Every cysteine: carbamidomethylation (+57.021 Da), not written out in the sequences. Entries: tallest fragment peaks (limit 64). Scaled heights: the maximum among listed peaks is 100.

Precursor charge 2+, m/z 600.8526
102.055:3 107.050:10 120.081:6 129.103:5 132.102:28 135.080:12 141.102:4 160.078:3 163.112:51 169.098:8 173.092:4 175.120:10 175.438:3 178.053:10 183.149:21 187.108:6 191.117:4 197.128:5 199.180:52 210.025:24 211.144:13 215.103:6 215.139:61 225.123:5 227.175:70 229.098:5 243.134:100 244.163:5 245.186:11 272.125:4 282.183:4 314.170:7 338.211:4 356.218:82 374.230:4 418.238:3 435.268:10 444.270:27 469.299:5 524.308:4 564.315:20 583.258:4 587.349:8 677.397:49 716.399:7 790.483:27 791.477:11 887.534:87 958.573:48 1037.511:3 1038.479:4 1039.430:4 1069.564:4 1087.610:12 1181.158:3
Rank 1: LEAPLLEFLR, 0.99
Elemental formula: C57H93N13O15
Calculated mass: 1199.6914 Da
Error: -0.6 ppm
Intensity explained: 74%
Backbone bonds with an ion: 8 of 9
Residues whose order the peaks leave open: F8-L9
Explained peaks:
102.055 3 imm E
107.050 10 ?
120.081 6 imm F
129.103 5 ?
132.102 28 ?
135.080 12 ?
141.102 4 AP-CO internal
160.078 3 ?
163.112 51 ?
169.098 8 AP internal
173.092 4 ?
175.120 10 y1
175.438 3 ?
178.053 10 ?
183.149 21 PL-CO internal
187.108 6 ?
191.117 4 ?
197.128 5 ?
199.180 52 LL-CO internal
210.025 24 ?
211.144 13 PL internal
215.103 6 ?
215.139 61 a2
225.123 5 b2-H2O
227.175 70 LL internal
229.098 5 ?
243.134 100 b2
244.163 5 ?
245.186 11 ?
272.125 4 ?
282.183 4 APL internal
314.170 7 b3
338.211 4 ?
356.218 82 LLE internal
374.230 4 ?
418.238 3 ?
435.268 10 y3
444.270 27 y7^2
469.299 5 ?
524.308 4 b5
564.315 20 y4
583.258 4 ?
587.349 8 ?
677.397 49 y5
716.399 7 ?
790.483 27 y6
791.477 11 ?
887.534 87 y7
958.573 48 y8
1037.511 3 ?
1038.479 4 ?
1039.430 4 ?
1069.564 4 ?
1087.610 12 y9
1181.158 3 ?

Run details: Proteolytic enzyme: trypsin. Instrument = Q Exactive; fragmentation = HCD.